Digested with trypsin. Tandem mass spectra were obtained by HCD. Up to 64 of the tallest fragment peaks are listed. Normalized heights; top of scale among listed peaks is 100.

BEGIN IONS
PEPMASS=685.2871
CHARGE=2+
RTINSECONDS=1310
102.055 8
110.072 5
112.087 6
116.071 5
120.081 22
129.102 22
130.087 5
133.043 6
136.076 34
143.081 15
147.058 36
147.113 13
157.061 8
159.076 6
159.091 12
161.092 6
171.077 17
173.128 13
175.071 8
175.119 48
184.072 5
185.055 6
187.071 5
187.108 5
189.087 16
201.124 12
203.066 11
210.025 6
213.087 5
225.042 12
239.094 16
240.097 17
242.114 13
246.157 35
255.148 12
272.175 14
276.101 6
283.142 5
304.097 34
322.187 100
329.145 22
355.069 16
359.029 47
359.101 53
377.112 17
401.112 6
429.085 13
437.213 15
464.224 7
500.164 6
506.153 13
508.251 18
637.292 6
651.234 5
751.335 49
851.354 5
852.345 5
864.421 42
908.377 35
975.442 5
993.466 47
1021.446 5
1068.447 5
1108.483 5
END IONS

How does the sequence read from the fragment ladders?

The precursor at m/z 685.2871, charge 2+, has a neutral mass of 1368.560 Da.

The y series goes from the C-terminus, and its starting value is water plus a proton (19.018):
y1 175.119: +156.101 = R
y2 322.187: +147.068 = F
y3 437.213: +115.026 = D
y4 508.251: +71.038 = A
y5 637.292: +129.041 = E
y6 751.335: +114.043 = N
y7 864.421: +113.086 = L/I
y8 993.466: +129.045 = E
Step from the last y ion to MH+: 376.10 = a gap of unknown composition

b ladder as read from the N-terminus, with a proton (1.007) as the base:
b ion 377.112: +376.105 = a gap of unknown composition
b ion 506.153: +129.041 = E

Reading, N- to C-terminus: {376.105}ELNEADFR (unresolved stretches are given as masses). I and L are not distinguished.

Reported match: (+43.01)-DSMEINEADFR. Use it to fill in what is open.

376.105 = (+43.01)-DSM (calculated 376.105)
Peptide mass: 1368.562 Da (calculated).

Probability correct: 0.99
Ion assignments: 175.119 = y1; 322.187 = y2; 437.213 = y3; 508.251 = y4; 637.292 = y5; 751.335 = y6; 864.421 = y7; 993.466 = y8; 377.112 = b3; 506.153 = b4; 359.101 = b3-18; 159.076 = internal AD-28; 187.071 = internal AD; 102.055 = E immonium; 112.087 = R-17 immonium; 120.081 = F immonium